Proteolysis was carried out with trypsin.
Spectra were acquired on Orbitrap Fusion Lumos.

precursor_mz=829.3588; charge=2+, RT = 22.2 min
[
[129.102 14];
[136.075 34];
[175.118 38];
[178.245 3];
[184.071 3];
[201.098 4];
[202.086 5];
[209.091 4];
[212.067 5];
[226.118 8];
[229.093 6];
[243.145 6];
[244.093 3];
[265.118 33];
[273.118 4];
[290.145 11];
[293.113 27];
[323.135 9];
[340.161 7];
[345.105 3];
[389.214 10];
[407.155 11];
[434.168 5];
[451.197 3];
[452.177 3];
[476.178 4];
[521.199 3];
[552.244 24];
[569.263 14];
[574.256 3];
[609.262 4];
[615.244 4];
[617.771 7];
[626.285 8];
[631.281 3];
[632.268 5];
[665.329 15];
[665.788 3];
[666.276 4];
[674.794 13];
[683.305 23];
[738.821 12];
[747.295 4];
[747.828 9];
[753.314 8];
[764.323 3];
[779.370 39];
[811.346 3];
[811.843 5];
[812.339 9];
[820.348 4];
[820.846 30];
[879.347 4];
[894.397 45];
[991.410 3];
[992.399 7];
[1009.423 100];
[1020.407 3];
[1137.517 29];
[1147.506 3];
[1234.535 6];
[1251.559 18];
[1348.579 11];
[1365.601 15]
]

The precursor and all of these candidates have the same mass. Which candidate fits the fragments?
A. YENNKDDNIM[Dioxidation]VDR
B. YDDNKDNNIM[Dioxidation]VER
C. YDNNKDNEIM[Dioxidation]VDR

Option A: YENNKDDNIM[Dioxidation]VDR. b and y ions with a match: 20 for A, 2 for B and 6 for C.

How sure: 90%
Peak identities: 136.075 [imm Y] | 175.118 [y1] | 201.098 [internal NN-CO] | 229.093 [internal NN] | 243.145 [internal NK] | 244.093 [internal EN] | 265.118 [a2] | 273.118 [y2-NH3] | 290.145 [y2] | 293.113 [b2] | 345.105 [internal DDN] | 389.214 [y3] | 407.155 [b3] | 521.199 [b4] | 552.244 [y4] | 569.263 [y9²⁺] | 617.771 [y10-NH3²⁺] | 626.285 [y10²⁺] | 631.281 [b5-H2O] | 632.268 [b5-NH3] | 665.329 [y5] | 674.794 [y11-NH3²⁺] | 683.305 [y11²⁺] | 738.821 [y12-H2O²⁺] | 747.295 [b6-NH3] | 747.828 [y12²⁺] | 764.323 [b6] | 779.370 [y6] | 820.348 [prec-H2O²⁺] | 820.846 [prec-NH3²⁺] | 879.347 [b7] | 894.397 [y7] | 991.410 [y8-H2O] | 992.399 [y8-NH3] | 1009.423 [y8] | 1137.517 [y9] | 1234.535 [y10-NH3] | 1251.559 [y10] | 1348.579 [y11-NH3] | 1365.601 [y11]